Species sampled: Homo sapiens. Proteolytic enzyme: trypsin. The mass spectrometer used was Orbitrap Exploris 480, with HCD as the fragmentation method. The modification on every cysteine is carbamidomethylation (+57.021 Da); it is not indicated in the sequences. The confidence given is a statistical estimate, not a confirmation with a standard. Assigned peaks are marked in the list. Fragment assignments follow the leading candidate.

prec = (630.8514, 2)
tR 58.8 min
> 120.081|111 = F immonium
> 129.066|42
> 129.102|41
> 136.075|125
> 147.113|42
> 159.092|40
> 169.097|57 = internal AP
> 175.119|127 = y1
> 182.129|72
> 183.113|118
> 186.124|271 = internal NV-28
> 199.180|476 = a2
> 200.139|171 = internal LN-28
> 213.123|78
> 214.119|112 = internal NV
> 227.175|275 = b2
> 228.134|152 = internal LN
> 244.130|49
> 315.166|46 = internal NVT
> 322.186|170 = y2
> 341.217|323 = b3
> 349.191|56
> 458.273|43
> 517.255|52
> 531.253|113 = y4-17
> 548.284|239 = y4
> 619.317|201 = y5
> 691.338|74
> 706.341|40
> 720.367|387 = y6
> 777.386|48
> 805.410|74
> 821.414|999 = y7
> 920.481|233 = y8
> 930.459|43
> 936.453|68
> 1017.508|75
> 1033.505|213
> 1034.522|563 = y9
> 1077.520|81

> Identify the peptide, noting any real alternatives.
LLNVTTAPEFR
P(correct): 99%

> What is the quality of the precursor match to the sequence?
+0.7 ppm, based on a calculated m/z of 630.8510.

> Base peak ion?
The ion observed at m/z 821.414 is y7. It represents the last 7 residues (TTAPEFR), charge 1+.